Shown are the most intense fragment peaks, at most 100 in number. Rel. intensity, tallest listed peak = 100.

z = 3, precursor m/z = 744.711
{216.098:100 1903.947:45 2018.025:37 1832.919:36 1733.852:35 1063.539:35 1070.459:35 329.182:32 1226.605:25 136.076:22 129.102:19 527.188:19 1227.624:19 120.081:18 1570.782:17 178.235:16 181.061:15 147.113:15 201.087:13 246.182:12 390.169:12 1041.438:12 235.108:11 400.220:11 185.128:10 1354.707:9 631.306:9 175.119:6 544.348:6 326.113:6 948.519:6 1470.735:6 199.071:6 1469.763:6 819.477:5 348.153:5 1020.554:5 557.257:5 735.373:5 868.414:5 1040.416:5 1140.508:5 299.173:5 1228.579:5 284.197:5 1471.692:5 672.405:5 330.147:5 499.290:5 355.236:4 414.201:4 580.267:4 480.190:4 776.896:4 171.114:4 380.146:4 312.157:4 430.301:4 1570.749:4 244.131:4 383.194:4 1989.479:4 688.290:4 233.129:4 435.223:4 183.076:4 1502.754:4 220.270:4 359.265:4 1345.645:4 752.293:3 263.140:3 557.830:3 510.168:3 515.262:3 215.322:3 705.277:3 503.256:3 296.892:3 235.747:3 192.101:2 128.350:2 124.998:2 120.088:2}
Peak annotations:
- y1, 147.113
- y2, 246.182
- y3, 359.265
- y4, 430.301
- y5, 544.348
- y6, 672.405
- y7, 819.477
- y8, 948.519
- y9, 1063.539
- y10, 1226.605
- y11, 1354.707
- y12 2+, 735.373
- y13, 1570.782
- y14, 1733.852
- y15, 1832.919
- y16, 1903.947
- b2, 216.098
- b3, 329.182
- b4, 400.220
- b5, 499.290
- y1-H2O, 129.102
- y13-H2O 2+, 776.896
- b2-NH3, 199.071
- b3-NH3, 312.157
- b4-NH3, 383.194
- internal AV, 171.114
- internal LA, 185.128
- internal DK, 244.131
- internal VY, 263.140
- internal LAV, 284.197
- internal NAL, 299.173
- internal YTD, 380.146
- internal AVYT, 435.223
- imm F, 120.081
- imm Y, 136.076
Candidate: SQLAVYTDKYDEFQNALVK - 0.99
PTMs: none; Monoisotopic mass: 2231.1110 Da; Intensity explained: 60%; Bonds covered: 17 of 18; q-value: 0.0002; Observed mass: 2231.111 Da; Residues the ladder does not order: S1-Q2

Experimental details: The study covers Spodoptera frugiperda and Trichoplusia ni. Sample conditions: strain: High Five; material: cells; extract: tryptic peptides, high pH reversed-phase prefractionated; method: MaxQuant Andromeda peak list, HCD FTMS. The digesting enzyme was trypsin. Multiply charged fragments may be listed at their singly charged m/z, since the data were charge-deconvoluted.